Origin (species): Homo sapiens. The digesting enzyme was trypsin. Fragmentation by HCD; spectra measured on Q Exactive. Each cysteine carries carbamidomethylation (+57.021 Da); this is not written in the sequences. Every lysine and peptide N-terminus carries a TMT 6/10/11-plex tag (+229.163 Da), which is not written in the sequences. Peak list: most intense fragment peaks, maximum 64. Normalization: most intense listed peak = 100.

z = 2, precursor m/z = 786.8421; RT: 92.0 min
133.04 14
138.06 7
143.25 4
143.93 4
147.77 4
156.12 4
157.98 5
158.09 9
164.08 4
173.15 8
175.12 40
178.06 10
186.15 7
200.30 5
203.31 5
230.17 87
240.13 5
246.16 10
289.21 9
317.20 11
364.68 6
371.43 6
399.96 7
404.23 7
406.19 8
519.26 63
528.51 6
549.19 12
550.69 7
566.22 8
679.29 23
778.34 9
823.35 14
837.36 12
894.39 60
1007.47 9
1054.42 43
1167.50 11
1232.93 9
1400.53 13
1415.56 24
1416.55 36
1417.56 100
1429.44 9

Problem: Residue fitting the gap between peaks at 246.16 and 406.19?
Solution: The separation is 160.03, consistent with cysteine (C) with carbamidomethylation at residue mass 160.03.

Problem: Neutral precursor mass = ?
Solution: M = (m/z − 1.00728) × 2 = 1571.670 Da.

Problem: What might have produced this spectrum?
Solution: SSDCASGLCCAR - near certain

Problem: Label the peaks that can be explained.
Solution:
133.04,immonium C(cam)
158.09,y1-NH3
175.12,y1
230.17,intact tag
246.16,y2
289.21,a1
317.20,b1
404.23,b2
406.19,y3
519.26,b3
549.19,y4-NH3
566.22,y4
679.29,b4
778.34,parent-NH3++
823.35,y7
837.36,b6
894.39,b7
1007.47,b8
1054.42,y9
1167.50,b9

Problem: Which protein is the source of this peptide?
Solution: Dickkopf-related protein 1 (DKK1, O94907), residues 192 to 203.